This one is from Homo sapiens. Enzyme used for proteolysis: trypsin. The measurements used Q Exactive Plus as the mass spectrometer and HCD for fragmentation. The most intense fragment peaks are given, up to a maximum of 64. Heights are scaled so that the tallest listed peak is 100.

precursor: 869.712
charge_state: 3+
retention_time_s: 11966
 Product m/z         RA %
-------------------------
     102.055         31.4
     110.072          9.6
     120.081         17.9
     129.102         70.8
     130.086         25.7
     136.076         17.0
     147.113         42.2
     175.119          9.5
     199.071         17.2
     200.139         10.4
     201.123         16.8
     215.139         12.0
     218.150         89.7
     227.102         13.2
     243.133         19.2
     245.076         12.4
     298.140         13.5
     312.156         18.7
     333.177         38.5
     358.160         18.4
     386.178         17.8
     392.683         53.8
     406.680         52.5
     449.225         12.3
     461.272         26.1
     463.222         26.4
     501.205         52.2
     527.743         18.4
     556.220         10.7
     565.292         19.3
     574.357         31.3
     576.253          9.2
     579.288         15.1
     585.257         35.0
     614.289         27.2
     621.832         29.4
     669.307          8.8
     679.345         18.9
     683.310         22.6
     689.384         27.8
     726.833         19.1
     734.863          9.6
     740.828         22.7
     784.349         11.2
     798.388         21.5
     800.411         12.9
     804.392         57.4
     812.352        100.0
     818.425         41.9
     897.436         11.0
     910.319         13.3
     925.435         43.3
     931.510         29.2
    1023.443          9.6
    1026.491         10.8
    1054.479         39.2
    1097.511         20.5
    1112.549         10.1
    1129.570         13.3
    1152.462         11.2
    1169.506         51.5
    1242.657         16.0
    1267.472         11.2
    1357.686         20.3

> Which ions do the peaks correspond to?
y1 +K	147.113
y2 +A	218.150
y3 +D	333.177
y4 +K	461.272
y5 +L	574.357
y6 +D	689.384
y7 +E	818.425
y8 +L	931.510
b3 +RND	386.178
b4 +D	501.205
b5 +I	614.289
b9	1152.462
b10 +D	1267.472
y1-H2O	129.102
y1-NH3	130.086
y2-H2O	200.139
y2-NH3	201.123
y7-H2O	800.411
y10-H3PO4	1129.570
y10-H3PO4++	565.292
y11-H3PO4	1242.657
y11-H3PO4++	621.832
y12-H3PO4	1357.686
y12-H3PO4++	679.345
y13-NH3++	784.349
b6-H3PO4	683.310
b7-H3PO4	812.352
b7-H3PO4++	406.680
b8-H3PO4	925.435
b8-H3PO4++	463.222
b9-H3PO4	1054.479
b9-H3PO4++	527.743
b10-H3PO4	1169.506
b10-H3PO4++	585.257
internal-EL-CO	215.139
internal-EL	243.133
internal-ED	245.076
internal-LED	358.160
imm(E)	102.055

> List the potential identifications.
RNDDIS[+79.9663]ELEDLS[+79.9663]ELEDLKDAK (prob. 99%)

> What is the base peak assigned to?
m/z 812.352 represents b7-H3PO4, namely the first 7 residues (RNDDISE), charge 1+ after loss of phosphoric acid.

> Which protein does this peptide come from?
SWI/SNF-related matrix-associated actin-dependent regulator of chromatin subfamily A containing DEAD/H box 1 (SMARCAD1, Q9H4L7), residues 141 to 161.

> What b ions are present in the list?
b3, b4, b5, b9 and b10.

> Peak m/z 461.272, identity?
The ion observed at m/z 461.272 is y4. It represents the last 4 residues (KDAK), charge 1+.